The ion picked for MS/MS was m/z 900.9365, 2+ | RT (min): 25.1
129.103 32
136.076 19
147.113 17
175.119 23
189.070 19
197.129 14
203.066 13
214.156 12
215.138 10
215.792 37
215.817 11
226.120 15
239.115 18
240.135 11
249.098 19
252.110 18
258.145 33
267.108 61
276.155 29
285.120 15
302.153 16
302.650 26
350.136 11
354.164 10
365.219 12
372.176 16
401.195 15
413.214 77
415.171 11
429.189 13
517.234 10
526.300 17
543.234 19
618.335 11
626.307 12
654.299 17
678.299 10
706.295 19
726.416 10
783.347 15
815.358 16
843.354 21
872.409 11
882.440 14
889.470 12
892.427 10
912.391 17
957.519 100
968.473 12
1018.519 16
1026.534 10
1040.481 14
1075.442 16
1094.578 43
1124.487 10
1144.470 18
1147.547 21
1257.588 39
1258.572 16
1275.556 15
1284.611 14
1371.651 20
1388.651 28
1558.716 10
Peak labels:
| m/z | ion |
|---|---|
| 147.113 | y1 +K |
| 276.155 | y2 +E |
| 413.214 | y3 +H |
| 526.300 | y4 +I |
| 726.416 | y6 +SL |
| 889.470 | y7 +Y |
| 1018.519 | y8 +E |
| 1147.547 | y9 +E |
| 1284.611 | y10 +H |
| 189.070 | b2 +MG |
| 302.153 | b3 +I |
| 654.299 | b6 +TNH |
| 783.347 | b7 +E |
| 912.391 | b8 +E |
| 1075.442 | b9 +Y |
| 1275.556 | b11 +SL |
| 1388.651 | b12 +I |
| 129.103 | y1-H2O |
| 258.145 | y2-H2O |
| 1144.470 | b10-H2O |
| 1371.651 | b12-NH3 |
| 626.307 | a6 |
| 892.427 | precursor-NH3 2+ |
| 136.076 | Y immonium |
Call: MGITNHEEYSLIHEK - 99%
Mods: none; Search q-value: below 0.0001; From protein: Talin 2 (EmuJ_001166200, A0A068XTY4); Organism: Echinococcus multilocularis
Another precursor seems to contribute: YGAHNYHPIEVALC[+57.0215]R, charge 2, m/z 900.44; its peaks: y1 175.119, b4 429.189, y5 618.335, b6 706.295, b7 843.354, y8 957.519, y9 1094.578

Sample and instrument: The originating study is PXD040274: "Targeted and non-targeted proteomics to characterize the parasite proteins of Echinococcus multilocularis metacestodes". The origin of the sample is Echinococcus multilocularis. Conditions of this sample: material: metacestode vesicle tissue; method: nanoLC C18, Q Exactive, data-dependent label-free. The peptides result from digestion with trypsin. Fragmentation by HCD.